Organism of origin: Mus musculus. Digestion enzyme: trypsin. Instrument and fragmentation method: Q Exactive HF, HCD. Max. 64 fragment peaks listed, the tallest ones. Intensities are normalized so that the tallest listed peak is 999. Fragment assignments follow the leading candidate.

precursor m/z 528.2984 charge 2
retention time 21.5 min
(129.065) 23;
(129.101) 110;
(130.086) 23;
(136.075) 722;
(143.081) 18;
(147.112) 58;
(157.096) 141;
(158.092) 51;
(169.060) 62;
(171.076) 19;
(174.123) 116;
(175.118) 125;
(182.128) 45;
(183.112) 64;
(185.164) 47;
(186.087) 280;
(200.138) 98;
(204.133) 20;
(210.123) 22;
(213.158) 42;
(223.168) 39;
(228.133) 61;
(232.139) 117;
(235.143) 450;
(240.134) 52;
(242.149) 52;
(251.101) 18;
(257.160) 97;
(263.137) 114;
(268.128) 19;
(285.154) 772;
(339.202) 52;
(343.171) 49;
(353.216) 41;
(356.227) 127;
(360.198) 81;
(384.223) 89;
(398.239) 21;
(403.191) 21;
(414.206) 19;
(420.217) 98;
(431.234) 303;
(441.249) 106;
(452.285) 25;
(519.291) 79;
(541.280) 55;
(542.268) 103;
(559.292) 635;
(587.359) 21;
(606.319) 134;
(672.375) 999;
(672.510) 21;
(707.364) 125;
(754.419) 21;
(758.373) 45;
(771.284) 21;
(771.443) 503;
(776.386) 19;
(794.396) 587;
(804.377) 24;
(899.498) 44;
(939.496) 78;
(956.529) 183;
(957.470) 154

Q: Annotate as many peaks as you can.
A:
175.118	y1
232.139	y2
360.198	y3
431.234	y4
559.292	y5
672.375	y6
771.443	y7
899.498	y8
956.529	y9
157.096	b2
285.154	b3
384.223	b4
158.092	y1-17
343.171	y3-17
414.206	y4-17
542.268	y5-17
754.419	y7-17
939.496	y9-17
268.128	b3-17
129.101	a2
257.160	a3
356.227	a4
519.291	p-18^2+
185.164	int(VI-28)
186.087	int(GQ)
200.138	int(QV-28)
213.158	int(VI)
228.133	int(QV)
242.149	int(IQ)
398.239	int(GQVI)

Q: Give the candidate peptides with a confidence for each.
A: VGQVIQAQGR
Reliability: near certain